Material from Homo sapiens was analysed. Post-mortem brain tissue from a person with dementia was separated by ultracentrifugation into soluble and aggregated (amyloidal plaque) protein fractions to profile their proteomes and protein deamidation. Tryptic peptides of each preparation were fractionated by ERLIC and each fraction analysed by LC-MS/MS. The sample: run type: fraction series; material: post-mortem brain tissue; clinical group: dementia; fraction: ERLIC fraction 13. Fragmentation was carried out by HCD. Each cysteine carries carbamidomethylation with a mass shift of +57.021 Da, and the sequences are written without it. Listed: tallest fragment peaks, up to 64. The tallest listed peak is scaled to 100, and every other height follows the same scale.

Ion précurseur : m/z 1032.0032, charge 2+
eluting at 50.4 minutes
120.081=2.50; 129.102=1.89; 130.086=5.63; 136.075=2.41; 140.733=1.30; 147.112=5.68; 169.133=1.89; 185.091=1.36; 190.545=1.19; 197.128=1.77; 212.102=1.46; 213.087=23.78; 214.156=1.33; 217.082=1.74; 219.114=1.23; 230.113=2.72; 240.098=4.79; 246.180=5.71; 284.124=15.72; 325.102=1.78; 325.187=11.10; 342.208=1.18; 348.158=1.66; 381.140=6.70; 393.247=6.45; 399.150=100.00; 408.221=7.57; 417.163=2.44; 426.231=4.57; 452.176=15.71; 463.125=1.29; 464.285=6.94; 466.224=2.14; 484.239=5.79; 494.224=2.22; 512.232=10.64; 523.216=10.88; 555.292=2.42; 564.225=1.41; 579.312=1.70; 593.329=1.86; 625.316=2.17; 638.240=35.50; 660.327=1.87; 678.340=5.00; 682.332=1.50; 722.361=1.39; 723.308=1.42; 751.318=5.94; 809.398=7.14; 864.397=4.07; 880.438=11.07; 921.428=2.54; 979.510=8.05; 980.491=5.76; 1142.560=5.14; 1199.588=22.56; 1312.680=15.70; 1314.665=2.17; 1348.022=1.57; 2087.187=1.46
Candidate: (pyro)-QQPDADIIGYVASEEAFVK (prob. 99%)
Mods: cyclisation to pyroglutamate on the N-terminus
Elemental formula: C93H139N21O32
Theoretical neutral mass: 2061.9895 Da
Precursor error: +1.1 ppm
Protein: Clathrin light chain B (CLTB, P09497)
Protein positions: 163-181
Organism: Homo sapiens
Order taken from the database: Q1-Q2, P3-D4
Explained peaks: 147.112 is y1, 246.180 is y2, 393.247 is y3, 464.285 is y4, 593.329 is y5, 722.361 is y6, 809.398 is y7, 880.438 is y8, 979.510 is y9, 1142.560 is y10, 1199.588 is y11, 1312.680 is y12, 240.098 is b2, 452.176 is b4, 523.216 is b5, 638.240 is b6, 751.318 is b7, 864.397 is b8, 921.428 is b9, 129.102 is y1-H2O, 130.086 is y1-NH3, 212.102 is a2, 185.091 is internal PD-CO, 213.087 is internal PD, 217.082 is internal SE, 219.114 is internal AF, 284.124 is internal PDA, 399.150 is internal PDAD, 417.163 is internal ASEE, 512.232 is internal PDADI, 625.316 is internal PDADII, 120.081 is imm. F, 136.075 is imm. Y